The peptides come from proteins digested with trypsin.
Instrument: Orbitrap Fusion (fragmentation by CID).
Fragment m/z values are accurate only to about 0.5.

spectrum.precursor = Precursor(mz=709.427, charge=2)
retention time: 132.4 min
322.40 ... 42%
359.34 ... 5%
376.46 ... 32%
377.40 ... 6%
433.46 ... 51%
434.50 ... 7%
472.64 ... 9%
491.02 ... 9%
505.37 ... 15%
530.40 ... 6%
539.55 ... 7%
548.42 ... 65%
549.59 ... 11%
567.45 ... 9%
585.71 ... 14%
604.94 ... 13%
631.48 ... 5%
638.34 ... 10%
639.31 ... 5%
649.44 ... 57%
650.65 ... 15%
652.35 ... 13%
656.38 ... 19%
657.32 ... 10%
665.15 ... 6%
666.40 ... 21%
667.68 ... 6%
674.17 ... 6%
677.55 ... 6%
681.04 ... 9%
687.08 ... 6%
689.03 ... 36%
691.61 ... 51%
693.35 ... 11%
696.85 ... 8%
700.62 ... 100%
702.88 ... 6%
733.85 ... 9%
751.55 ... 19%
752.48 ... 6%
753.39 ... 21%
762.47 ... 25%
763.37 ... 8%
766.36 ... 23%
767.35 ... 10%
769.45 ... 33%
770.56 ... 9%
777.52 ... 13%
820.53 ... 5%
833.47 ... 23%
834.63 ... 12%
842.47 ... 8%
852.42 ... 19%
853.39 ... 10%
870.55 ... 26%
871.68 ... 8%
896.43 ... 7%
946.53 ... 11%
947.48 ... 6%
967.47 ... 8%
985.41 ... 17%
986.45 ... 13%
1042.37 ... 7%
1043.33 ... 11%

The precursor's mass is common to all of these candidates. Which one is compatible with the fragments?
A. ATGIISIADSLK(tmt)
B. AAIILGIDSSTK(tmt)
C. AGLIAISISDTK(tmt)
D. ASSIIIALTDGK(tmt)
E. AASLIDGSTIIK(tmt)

ASSIIIALTDGK(tmt), candidate D.

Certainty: 99%
Peak annotations: 700.62 [precursor-H2O²⁺] | 548.42 [y3] | 649.44 [y4] | 433.46 [y2] | 769.45 [b8] | 376.46 [y1] | 870.55 [b9] | 762.47 [y5] | 833.47 [y6] | 656.38 [b7] | 852.42 [b9-H2O] | 751.55 [b8-H2O] | 985.41 [b10] | 986.45 [b10 M+1] | 834.63 [y6 M+1] | 946.53 [y7] | 549.59 [y3 M+1] | 638.34 [b7-H2O] | 657.32 [b7 M+1] | 853.39 [b9-H2O M+1] | 770.56 [b8 M+1] | 567.45 [b6-H2O] | 763.37 [y5 M+1] | 871.68 [b9 M+1] | 967.47 [b10-H2O] | 434.50 [y2 M+1] | 752.48 [b8-H2O M+1] | 674.17 [y11²⁺] | 947.48 [y7 M+1] | 377.40 [y1 M+1] | 639.31 [b7-H2O M+1] | 631.48 [y4-H2O]